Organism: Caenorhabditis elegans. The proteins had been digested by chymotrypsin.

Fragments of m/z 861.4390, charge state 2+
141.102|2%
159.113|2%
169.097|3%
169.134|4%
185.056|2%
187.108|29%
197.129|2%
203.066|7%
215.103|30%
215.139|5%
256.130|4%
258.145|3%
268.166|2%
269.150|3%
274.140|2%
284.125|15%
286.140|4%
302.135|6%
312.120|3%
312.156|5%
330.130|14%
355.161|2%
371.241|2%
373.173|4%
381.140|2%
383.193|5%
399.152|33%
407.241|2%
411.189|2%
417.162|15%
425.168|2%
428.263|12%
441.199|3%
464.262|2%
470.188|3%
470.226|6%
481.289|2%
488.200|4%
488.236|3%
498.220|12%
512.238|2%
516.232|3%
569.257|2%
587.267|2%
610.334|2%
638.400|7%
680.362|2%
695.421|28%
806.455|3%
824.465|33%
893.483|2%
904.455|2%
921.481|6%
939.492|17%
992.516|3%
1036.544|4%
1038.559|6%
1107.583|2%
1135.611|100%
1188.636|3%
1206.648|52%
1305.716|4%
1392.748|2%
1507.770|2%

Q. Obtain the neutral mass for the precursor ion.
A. The m/z less the proton mass (1.00728), all multiplied by 2, is 1720.863 Da.

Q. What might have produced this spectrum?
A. DVDSVAPVDEGPIGRPV
Probability: 99%
Could also be: none in contention

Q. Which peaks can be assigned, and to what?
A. AP-CO internal = 141.10; AP internal = 169.10; DS-H2O internal = 185.06; a2 = 187.11; y2-H2O = 197.13; DS internal = 203.07; b2 = 215.10; y2 = 215.14; SVA internal = 258.15; VAP internal = 268.17; EGP internal = 284.13; a3 = 302.14; b3-H2O = 312.12; PVD internal = 312.16; b3 = 330.13; y3 = 371.24; DSVA internal = 373.17; APVD internal = 383.19; b4-H2O = 399.15; b4 = 417.16; y4 = 428.26; PVDE internal = 441.20; a5 = 488.24; b5-H2O = 498.22; b5 = 516.23; b6-H2O = 569.26; b6 = 587.27; y6 = 638.40; y7 = 695.42; y8-H2O = 806.46; y8 = 824.47; y9-H2O = 921.48; y9 = 939.49; y10 = 1038.56; y11 = 1135.61; y12-H2O = 1188.64; y12 = 1206.65; y13 = 1305.72; y14 = 1392.75; y15 = 1507.77

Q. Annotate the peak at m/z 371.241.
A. The m/z 371.241 peak is y3, meaning the last 3 residues (RPV), charge 1+.